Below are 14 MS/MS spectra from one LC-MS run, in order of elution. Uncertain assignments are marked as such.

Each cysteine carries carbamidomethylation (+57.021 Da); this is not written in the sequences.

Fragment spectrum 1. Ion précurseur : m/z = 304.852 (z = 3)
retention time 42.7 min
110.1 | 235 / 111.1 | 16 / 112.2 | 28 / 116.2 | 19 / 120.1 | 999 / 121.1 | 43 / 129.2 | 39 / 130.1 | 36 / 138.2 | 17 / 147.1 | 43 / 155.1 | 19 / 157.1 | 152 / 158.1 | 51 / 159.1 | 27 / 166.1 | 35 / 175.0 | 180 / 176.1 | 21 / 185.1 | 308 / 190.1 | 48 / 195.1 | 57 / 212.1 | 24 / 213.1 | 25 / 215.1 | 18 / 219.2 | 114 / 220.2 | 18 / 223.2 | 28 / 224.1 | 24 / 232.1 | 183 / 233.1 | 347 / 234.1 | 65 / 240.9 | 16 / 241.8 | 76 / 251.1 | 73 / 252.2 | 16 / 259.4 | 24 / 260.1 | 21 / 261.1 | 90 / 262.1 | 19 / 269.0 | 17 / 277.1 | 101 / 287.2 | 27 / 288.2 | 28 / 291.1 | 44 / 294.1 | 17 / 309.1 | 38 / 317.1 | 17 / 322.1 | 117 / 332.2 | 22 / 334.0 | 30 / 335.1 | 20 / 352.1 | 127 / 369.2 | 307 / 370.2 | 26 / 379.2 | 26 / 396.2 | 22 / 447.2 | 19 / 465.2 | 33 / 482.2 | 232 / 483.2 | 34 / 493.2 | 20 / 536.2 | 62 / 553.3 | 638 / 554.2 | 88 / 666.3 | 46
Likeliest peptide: VFIALHGR - 0.99
Share of listed intensity explained: 67%
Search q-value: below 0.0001
Observed mass: 911.534 Da
Order taken from the database: V1-F2
Annotated peaks: {"120.1": "imm. F", "553.3": "y5", "185.1": "y5(3+) or y3(2+)", "369.2": "y3", "110.1": "imm. H", "482.2": "y4", "232.1": "y2", "175.0": "y1", "157.1": "y1-18", "352.1": "y3-17", "219.2": "a2", "277.1": "y5(2+)", "554.2": "y5 isotope", "241.8": "y4(2+)", "666.3": "y6", "483.2": "y4 isotope", "370.2": "y3 isotope"}

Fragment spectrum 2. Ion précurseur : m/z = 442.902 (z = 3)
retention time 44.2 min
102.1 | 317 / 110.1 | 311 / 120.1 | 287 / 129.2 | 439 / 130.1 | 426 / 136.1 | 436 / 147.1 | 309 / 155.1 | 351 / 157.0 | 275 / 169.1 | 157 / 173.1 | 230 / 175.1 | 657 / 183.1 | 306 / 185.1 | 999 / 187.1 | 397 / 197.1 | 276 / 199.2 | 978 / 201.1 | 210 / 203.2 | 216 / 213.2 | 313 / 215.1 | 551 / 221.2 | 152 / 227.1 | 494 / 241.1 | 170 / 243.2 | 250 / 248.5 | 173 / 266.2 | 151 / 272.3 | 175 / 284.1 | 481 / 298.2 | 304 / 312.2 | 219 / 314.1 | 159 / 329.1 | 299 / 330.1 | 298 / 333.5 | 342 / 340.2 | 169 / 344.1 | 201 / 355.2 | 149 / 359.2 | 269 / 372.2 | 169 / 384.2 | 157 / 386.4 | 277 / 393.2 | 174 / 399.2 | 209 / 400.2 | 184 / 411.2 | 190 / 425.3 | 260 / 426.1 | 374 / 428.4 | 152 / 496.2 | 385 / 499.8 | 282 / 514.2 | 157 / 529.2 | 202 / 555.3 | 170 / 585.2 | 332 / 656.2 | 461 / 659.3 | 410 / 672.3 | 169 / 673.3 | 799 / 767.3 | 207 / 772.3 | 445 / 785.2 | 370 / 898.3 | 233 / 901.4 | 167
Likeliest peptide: LLTTLEAADDHK - 0.99
Share of listed intensity explained: 27%
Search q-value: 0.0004
Observed mass: 1325.684 Da
Order taken from the database: none
Annotated peaks: {"199.2": "a2", "227.1": "b2", "284.1": "y2", "656.2": "y6", "785.2": "y7", "585.2": "y5", "110.1": "imm. H", "147.1": "y1", "329.1": "y6(2+)", "898.3": "y8", "399.2": "y3", "767.3": "y7-18", "411.2": "b4-18", "393.2": "y7(2+)", "372.2": "b7(2+)", "514.2": "y4"}

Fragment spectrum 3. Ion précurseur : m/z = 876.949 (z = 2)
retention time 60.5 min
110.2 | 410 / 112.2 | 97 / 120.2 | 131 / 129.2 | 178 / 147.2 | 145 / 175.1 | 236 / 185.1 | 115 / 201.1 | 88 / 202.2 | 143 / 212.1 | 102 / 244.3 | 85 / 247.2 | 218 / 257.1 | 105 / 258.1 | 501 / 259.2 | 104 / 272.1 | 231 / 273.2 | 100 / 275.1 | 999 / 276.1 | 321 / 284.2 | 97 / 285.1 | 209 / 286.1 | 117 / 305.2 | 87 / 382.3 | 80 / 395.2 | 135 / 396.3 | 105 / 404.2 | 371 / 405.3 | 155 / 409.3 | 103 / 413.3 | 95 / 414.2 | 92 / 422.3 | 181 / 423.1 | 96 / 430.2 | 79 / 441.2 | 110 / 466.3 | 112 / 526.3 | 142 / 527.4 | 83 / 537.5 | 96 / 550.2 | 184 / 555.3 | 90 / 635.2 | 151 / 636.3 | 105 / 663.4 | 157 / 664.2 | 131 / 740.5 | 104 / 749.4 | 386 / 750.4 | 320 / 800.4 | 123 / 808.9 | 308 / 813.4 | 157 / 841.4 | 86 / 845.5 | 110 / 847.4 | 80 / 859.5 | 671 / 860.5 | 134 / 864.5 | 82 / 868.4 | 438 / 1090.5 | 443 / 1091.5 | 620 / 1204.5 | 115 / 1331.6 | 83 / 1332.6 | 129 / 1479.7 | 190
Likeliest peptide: HHFQLPEDGIIGHPR - 0.99
Share of listed intensity explained: 41%
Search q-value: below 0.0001
Protein's organism: Salmonella phage
Observed mass: 1751.883 Da
Order taken from the database: P6-E7, G9-I11
Annotated peaks: {"275.1": "b2", "1090.5": "y10", "868.4": "precursor-18(2+)", "749.4": "y7", "404.2": "b3-18", "808.9": "y14(2+)", "175.1": "y1", "272.1": "y2", "247.2": "a2", "550.2": "b4", "422.3": "b3", "663.4": "b5", "635.2": "a5", "120.2": "imm. F", "466.3": "y4", "257.1": "b2-18", "409.3": "y3", "1331.6": "y12", "864.5": "y8", "847.4": "y8-17"}

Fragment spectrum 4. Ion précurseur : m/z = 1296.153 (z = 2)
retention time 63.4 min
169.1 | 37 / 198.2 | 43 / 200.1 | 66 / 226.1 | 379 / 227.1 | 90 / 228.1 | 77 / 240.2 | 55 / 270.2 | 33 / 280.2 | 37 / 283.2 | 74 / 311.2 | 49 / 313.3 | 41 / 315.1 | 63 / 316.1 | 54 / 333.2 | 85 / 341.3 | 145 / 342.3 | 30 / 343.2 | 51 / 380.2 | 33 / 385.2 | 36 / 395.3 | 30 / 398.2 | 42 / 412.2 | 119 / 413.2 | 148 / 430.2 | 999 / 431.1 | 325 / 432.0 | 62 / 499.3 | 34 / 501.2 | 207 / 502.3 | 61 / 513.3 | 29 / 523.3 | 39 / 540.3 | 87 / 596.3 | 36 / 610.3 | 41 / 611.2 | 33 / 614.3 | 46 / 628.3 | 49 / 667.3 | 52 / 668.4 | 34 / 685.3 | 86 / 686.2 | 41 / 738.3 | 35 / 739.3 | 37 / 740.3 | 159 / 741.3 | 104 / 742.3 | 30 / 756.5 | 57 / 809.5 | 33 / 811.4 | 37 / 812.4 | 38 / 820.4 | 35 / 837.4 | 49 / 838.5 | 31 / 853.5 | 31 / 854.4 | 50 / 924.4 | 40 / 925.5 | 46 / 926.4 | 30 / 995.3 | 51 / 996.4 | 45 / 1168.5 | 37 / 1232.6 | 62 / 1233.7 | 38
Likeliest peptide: NLLAQPTVSTAAPATQTDAPAAAPQGE - 0.99
Share of listed intensity explained: 57%
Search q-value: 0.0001
Observed mass: 2590.291 Da
Order taken from the database: N1-L2, P6-T7, T10-T17, P20-A22, Q25-E27
Annotated peaks: {"430.2": "y4", "431.1": "y4 isotope", "501.2": "y5", "740.3": "y8", "413.2": "y4-17", "341.3": "b3", "412.2": "b4", "540.3": "b5", "333.2": "y3", "228.1": "b2", "200.1": "a2", "315.1": "y3-18", "502.3": "y5 isotope", "837.4": "b8", "313.3": "a3", "924.4": "b9", "523.3": "b5-17", "811.4": "y9", "820.4": "b8-17", "738.3": "b7", "809.5": "a8", "838.5": "b8 isotope", "395.3": "b4-17", "926.4": "y10"}

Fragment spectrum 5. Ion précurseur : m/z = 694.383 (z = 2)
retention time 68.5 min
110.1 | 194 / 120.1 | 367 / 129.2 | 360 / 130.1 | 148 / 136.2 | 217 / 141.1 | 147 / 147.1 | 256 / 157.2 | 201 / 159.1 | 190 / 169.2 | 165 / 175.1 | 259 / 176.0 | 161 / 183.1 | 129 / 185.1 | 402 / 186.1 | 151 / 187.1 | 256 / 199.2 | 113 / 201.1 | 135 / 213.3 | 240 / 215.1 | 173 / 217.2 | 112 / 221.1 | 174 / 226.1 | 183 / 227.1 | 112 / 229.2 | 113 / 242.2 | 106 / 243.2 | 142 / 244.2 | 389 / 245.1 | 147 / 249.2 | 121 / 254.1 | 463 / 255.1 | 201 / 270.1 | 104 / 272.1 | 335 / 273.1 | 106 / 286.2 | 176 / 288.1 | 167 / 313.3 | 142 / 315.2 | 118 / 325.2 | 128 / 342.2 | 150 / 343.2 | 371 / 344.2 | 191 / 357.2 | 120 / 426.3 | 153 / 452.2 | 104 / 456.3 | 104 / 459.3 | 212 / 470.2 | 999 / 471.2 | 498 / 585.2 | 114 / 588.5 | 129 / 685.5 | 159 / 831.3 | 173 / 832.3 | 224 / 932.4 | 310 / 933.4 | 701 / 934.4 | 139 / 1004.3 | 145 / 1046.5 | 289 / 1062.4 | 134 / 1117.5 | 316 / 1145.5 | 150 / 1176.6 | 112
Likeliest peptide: GTIAITFVDPTPR - 0.98
Share of listed intensity explained: 35%
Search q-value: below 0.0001
Protein's organism: Salmonella phage
Observed mass: 1386.751 Da
Order taken from the database: G1-T2, I3-A4, F7-V8, P10-P12
Annotated peaks: {"470.2": "y4", "254.1": "b3-18 or y2-18", "244.2": "a3", "343.2": "b4", "120.1": "imm. F", "272.1": "y2 or b3", "932.4": "y8", "175.1": "y1", "157.2": "y1-18", "159.1": "b2", "831.3": "y7", "685.5": "precursor-18(2+)", "325.2": "b4-18", "315.2": "a4", "585.2": "y5", "452.2": "y4-18", "456.3": "b5"}

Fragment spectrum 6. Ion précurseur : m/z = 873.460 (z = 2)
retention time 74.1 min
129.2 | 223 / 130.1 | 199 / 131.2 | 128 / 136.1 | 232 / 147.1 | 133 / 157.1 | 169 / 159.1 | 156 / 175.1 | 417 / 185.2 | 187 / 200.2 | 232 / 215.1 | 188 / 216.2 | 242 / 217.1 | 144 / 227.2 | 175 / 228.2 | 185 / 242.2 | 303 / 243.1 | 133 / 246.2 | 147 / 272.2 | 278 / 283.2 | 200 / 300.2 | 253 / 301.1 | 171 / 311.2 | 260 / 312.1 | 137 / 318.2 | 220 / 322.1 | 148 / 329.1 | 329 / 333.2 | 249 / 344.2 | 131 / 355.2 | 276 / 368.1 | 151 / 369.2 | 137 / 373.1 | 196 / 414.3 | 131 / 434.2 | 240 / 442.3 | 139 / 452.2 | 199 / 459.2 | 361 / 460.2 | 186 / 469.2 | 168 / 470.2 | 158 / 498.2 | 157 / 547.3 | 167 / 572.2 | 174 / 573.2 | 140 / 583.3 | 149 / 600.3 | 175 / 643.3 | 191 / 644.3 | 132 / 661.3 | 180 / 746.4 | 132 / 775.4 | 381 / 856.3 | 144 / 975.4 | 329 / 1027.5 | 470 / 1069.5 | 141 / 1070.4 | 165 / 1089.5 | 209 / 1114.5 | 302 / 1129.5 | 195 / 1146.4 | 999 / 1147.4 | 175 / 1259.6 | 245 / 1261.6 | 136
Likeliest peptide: GVGSIAFSPLAGGQLTDR - 0.90
Share of listed intensity explained: 14%
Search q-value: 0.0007
Observed mass: 1744.905 Da
Order taken from the database: G1-V2, G3-I5, P9-A11, G12-D17
Annotated peaks: {"1027.5": "y10", "175.1": "y1", "1114.5": "y11", "373.1": "y3-18", "157.1": "b2", "1261.6": "y12", "746.4": "y7", "414.3": "b5"}

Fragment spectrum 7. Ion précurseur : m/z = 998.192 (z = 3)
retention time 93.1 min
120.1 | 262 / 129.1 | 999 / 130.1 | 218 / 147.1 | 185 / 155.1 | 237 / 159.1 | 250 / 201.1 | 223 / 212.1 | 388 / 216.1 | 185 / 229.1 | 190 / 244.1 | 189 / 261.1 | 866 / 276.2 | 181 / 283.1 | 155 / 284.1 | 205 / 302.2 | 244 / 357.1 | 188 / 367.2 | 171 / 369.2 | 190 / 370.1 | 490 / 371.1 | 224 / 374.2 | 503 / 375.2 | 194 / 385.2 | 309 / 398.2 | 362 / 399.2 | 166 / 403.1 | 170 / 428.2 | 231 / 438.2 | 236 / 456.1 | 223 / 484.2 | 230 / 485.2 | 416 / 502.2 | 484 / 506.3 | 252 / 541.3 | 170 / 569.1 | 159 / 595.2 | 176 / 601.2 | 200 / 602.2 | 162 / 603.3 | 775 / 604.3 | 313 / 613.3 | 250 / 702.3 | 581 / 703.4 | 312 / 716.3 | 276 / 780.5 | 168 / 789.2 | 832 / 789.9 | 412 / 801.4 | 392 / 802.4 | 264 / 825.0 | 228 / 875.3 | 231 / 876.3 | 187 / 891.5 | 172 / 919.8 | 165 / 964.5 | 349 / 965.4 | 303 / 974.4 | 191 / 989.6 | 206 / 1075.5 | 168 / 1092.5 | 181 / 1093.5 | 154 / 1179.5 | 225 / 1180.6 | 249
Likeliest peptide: LFKPGM(ox)TVVDLGAAPGGWSQYVVTQIGGK - 0.90
Share of listed intensity explained: 51%
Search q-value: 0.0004
Observed mass: 2991.554 Da
Order taken from the database: L1-V9, D10-A14, P15-W18, I26-G28
Annotated peaks: {"129.1": "y1-18", "261.1": "y3 or b2", "789.2": "y15(2+)", "603.3": "y6", "702.3": "y7", "374.2": "y4", "502.2": "y5", "485.2": "y5-17", "801.4": "y8", "964.5": "y9", "604.3": "y6 isotope", "703.4": "y7 isotope", "802.4": "y8 isotope", "120.1": "imm. F", "159.1": "imm. W", "302.2": "y6(2+)", "484.2": "y5-18", "1179.5": "y11", "989.6": "b9", "357.1": "y4-17", "147.1": "y1", "1092.5": "y10", "1075.5": "y10-17", "1093.5": "y10 isotope"}

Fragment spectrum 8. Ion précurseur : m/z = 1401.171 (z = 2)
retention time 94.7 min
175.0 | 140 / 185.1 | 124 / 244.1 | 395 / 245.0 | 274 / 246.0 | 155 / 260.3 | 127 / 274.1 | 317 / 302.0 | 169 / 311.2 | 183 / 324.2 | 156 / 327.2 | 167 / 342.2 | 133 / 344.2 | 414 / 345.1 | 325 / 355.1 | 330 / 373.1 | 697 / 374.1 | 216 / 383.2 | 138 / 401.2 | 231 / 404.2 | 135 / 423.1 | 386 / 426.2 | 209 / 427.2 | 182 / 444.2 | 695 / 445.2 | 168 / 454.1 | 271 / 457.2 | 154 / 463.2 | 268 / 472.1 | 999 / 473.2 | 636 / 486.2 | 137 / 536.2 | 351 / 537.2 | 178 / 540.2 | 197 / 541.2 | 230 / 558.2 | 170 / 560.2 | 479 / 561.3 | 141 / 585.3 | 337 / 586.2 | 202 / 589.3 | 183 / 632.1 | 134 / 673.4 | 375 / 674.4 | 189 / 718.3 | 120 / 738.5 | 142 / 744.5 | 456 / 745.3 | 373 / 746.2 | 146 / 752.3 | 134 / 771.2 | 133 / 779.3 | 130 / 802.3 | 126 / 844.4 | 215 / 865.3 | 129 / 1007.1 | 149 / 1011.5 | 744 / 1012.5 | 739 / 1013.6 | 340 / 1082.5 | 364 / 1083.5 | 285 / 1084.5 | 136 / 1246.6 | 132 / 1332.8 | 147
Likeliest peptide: AGDEVICFDPSYDSYAPAVALSGGVLK - 0.99
Share of listed intensity explained: 43%
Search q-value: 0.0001
Observed mass: 2800.327 Da
Order taken from the database: A1-D3, C7-D13, S14-Y15, P17-V19, S22-V25, L26-K27
Annotated peaks: {"472.1": "b5", "1011.5": "y11", "373.1": "b4", "444.2": "a5", "560.2": "y6", "744.5": "y8", "244.1": "b3", "673.4": "y7", "1082.5": "y12", "585.3": "b6", "355.1": "b4-18", "1083.5": "y12 isotope", "454.1": "b5-18", "374.1": "b4 isotope", "674.4": "y7 isotope", "1332.8": "y14", "561.3": "y6 isotope", "342.2": "y3-17", "260.3": "y2"}

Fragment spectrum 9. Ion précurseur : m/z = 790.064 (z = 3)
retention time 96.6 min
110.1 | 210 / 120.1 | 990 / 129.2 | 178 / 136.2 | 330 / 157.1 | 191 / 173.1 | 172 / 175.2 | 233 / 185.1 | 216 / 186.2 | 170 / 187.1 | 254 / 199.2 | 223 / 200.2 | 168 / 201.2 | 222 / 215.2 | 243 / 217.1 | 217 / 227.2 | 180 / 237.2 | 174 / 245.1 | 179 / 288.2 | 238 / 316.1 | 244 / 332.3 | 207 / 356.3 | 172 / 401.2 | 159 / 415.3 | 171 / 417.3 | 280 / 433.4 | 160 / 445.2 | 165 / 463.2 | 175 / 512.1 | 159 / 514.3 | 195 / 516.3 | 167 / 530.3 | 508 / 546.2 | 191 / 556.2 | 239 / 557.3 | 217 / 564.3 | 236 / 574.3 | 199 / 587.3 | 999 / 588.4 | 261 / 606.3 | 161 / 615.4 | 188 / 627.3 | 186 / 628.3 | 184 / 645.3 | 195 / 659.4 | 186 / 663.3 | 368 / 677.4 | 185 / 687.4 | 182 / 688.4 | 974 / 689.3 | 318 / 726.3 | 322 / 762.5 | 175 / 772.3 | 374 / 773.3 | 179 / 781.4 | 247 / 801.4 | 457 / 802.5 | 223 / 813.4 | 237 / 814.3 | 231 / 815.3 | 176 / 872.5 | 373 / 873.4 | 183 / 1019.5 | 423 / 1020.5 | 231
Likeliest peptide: VDFTAEPFASNGLFAITGPTGAGK - 0.90
Share of listed intensity explained: 48%
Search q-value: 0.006
Observed mass: 2367.170 Da
Order taken from the database: V1-D2, F3-T4, A5-E6, P7-L13, G21-K24
Annotated peaks: {"587.3": "y7", "120.1": "imm. F", "688.4": "y8", "530.3": "y6", "801.4": "y9", "1019.5": "y11", "872.5": "y10", "663.3": "b6", "689.3": "y8 isotope", "588.4": "y7 isotope", "187.1": "a2 or y2-17", "215.2": "b2", "1020.5": "y11 isotope", "802.5": "y9 isotope", "217.1": "y5(2+)", "332.3": "y4", "645.3": "b6-18", "873.4": "y10 isotope", "463.2": "b4", "415.3": "y5-18", "445.2": "b4-18", "401.2": "y9(2+)"}

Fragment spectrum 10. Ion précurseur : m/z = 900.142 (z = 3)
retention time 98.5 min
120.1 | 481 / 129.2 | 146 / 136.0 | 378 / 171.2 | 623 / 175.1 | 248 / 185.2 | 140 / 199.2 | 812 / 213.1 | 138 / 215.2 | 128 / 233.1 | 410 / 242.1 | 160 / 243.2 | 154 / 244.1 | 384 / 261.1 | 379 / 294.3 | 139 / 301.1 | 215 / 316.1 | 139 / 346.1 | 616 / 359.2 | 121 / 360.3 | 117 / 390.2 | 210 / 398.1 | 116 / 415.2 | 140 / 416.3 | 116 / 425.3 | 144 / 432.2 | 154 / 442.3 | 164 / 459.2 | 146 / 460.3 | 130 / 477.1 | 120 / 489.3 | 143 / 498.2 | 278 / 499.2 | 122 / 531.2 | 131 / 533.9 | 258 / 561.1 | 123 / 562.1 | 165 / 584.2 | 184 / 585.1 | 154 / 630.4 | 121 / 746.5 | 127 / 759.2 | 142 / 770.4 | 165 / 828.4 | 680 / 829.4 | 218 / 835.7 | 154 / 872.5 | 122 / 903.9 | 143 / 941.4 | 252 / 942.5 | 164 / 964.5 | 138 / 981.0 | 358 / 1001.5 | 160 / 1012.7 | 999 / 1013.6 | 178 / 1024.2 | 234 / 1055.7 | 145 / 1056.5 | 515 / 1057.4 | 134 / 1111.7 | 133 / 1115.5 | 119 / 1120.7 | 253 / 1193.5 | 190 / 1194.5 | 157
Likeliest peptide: VVFLESPGSITM(ox)EVHDIPSIVSAVR - 0.99
Share of listed intensity explained: 47%
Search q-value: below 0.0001
Observed mass: 2697.404 Da
Order taken from the database: E5-S6, P7-I10, T11-V14, P18-I20, S22-V24
Annotated peaks: {"1012.7": "y19(2+)", "199.2": "b2", "828.4": "y8", "171.2": "a2", "346.1": "b3", "1056.5": "y10", "120.1": "imm. F", "1120.7": "y21(2+)", "941.4": "y9", "175.1": "y1", "1193.5": "y11", "942.5": "y9 isotope", "1001.5": "a10", "1194.5": "y11 isotope", "835.7": "y15(2+)", "432.2": "y4", "459.2": "b4", "1057.4": "y10 isotope", "531.2": "y5", "630.4": "b12-18(2+)"}

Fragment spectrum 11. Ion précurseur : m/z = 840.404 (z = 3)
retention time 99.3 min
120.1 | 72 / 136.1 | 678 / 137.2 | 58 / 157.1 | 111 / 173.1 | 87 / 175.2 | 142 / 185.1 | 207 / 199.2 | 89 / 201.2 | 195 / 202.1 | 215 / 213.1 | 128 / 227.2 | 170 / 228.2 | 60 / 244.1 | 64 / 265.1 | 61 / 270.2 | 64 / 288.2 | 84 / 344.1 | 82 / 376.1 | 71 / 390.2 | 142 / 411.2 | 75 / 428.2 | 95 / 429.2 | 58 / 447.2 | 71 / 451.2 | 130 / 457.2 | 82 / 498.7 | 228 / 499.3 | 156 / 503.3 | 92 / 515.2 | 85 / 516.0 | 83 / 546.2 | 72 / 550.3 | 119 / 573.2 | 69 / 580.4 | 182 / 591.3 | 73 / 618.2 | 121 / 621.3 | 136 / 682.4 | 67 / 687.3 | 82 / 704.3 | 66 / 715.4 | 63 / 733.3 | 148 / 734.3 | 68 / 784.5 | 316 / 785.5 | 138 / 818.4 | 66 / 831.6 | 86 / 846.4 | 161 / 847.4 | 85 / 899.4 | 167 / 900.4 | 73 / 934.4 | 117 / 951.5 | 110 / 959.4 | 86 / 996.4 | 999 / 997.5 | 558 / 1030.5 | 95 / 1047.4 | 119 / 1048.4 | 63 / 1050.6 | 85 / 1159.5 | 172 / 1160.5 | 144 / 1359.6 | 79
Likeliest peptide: SNPEYIDDLIAEYPDYAVYIR - 0.99
Share of listed intensity explained: 61%
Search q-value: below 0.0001
Protein's organism: Salmonella phage
Observed mass: 2518.190 Da
Order taken from the database: S1-N2, P3-E4, A11-E12
Annotated peaks: {"996.4": "y8", "136.1": "imm. Y", "997.5": "y8 isotope", "784.5": "y6", "498.7": "y8(2+)", "202.1": "b2", "580.4": "y9(2+)", "1159.5": "y9", "899.4": "y7", "175.2": "y1", "785.5": "y6 isotope", "621.3": "y5", "451.2": "y3", "1047.4": "b9", "550.3": "y4", "934.4": "b8", "157.1": "y1-18", "428.2": "b4", "1030.5": "b9-17", "288.2": "y2", "687.3": "b6-17", "1359.6": "y11", "411.2": "b4-17", "900.4": "y7 isotope", "591.3": "b5", "573.2": "b5-18", "704.3": "b6", "270.2": "y2-18", "1048.4": "b9 isotope"}

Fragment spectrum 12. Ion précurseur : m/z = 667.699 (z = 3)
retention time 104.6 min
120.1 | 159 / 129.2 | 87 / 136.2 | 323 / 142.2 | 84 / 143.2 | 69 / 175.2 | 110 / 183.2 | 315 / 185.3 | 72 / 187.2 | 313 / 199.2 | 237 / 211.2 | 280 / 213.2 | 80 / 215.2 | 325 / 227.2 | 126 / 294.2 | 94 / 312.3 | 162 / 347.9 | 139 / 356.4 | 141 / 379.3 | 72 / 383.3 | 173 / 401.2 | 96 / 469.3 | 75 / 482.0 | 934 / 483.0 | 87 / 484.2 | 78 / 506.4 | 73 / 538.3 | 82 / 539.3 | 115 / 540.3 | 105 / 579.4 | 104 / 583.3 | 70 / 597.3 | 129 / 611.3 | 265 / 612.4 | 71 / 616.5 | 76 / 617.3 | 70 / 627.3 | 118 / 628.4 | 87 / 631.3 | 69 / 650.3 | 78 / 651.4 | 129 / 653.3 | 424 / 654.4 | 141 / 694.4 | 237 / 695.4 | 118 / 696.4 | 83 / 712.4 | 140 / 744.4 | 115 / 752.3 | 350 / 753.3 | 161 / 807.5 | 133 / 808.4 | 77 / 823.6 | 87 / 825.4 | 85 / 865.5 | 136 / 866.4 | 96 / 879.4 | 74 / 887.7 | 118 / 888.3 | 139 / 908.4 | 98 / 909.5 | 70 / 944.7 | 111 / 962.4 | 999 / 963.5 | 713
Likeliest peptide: ITPLTAVETLPLVNCFGR - 0.99
Share of listed intensity explained: 56%
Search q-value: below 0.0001
Observed mass: 2000.075 Da
Order taken from the database: L4-A6, V7-E8, F16-G17
Annotated peaks: {"962.4": "y8", "482.0": "y8(2+)", "963.5": "y8 isotope", "653.3": "y5", "752.3": "y6", "215.2": "b2", "187.2": "a2", "312.3": "b3", "753.3": "y6 isotope", "120.1": "imm. F", "654.4": "y5 isotope", "865.5": "y7", "807.5": "b8-18", "597.3": "b6", "539.3": "y4", "944.7": "y17(2+)", "175.2": "y1", "579.4": "b6-18", "866.4": "y7 isotope", "294.2": "b3-18", "825.4": "b8", "538.3": "y9(2+)", "808.4": "b8-18 isotope", "616.5": "b12-18(2+)", "379.3": "y3"}

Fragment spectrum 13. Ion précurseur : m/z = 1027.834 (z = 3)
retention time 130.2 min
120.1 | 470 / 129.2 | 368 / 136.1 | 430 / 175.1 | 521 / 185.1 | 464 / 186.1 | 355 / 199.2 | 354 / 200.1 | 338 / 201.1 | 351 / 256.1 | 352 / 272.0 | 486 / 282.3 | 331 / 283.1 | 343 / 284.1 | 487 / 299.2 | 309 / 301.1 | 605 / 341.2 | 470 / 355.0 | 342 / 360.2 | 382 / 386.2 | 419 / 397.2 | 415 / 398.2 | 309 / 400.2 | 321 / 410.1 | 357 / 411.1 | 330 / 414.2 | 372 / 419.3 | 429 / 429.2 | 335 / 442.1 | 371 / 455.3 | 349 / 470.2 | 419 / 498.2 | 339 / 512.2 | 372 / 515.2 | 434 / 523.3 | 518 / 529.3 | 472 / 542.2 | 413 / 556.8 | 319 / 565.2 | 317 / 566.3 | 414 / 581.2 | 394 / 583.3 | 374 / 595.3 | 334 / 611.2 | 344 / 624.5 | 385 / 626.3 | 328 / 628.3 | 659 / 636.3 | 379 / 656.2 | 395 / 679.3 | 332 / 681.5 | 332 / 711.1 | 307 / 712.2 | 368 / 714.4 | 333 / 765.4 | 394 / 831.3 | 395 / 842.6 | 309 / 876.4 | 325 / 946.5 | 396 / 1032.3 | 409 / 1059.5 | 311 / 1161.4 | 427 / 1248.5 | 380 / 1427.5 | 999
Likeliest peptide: AIAAGASAVM(ox)VGSMLAGTEESPGEIELYQGR - 0.55 / AIAAGASAVMVGSM(ox)LAGTEESPGEIELYQGR - 0.30
Positional isomers that this scan does not fully resolve.
Observed mass: 3080.480 Da
Annotated peaks, assuming the first: {"175.1": "y1", "523.3": "y4", "185.1": "b2", "136.1": "imm. Y", "1161.4": "y10", "542.2": "b7", "765.4": "y6", "360.2": "y3", "636.3": "y5", "455.3": "b6", "595.3": "b8-18"}

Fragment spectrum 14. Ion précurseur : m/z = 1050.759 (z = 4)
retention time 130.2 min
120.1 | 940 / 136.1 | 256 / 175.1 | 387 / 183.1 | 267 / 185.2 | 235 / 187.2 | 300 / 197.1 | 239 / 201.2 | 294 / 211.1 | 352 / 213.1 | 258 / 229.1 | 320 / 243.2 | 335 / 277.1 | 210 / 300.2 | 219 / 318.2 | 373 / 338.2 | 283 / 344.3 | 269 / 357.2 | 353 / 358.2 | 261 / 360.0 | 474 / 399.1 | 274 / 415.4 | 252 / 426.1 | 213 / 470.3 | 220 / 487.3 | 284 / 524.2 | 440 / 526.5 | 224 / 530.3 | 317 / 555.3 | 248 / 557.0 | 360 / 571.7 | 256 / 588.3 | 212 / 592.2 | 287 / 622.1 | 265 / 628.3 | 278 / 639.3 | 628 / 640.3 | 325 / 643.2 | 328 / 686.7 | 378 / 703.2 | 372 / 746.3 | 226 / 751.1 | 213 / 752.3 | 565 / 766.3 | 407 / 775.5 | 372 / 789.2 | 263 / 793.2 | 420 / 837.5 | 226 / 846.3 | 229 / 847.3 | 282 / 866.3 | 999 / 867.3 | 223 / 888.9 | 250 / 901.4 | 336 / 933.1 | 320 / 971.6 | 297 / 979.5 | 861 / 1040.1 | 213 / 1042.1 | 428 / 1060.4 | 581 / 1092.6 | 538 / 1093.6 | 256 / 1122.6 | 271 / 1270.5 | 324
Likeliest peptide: EAGIGFAM(ox)PVAPLFETLDDLNNADDVM(ox)TQLLNIDWYR - 0.90
Share of listed intensity explained: 39%
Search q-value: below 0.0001
Observed mass: 4199.007 Da
Order taken from the database: E1-A2, G3-A11, P12-L13, F14-Q29
Annotated peaks: {"866.3": "y6", "120.1": "imm. F", "979.5": "y7", "639.3": "y4", "1060.4": "b11", "752.3": "y5", "1092.6": "y8", "524.2": "y3", "175.1": "y1", "640.3": "y4 isotope", "1270.5": "b13", "201.2": "b2", "338.2": "y2", "628.3": "b7-18", "183.1": "b2-18", "136.1": "imm. Y", "1093.6": "y8 isotope", "867.3": "y6 isotope"}

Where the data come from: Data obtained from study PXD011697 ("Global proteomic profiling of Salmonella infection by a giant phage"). The sample under study is from Salmonella phage SPN3US. Recorded for this sample: material: cells; medium: M9CA medium with glucose. Proteolytic enzyme: trypsin. The instrument was Orbitrap Fusion Lumos. The fragment scans are low resolution (about ±0.5 m/z).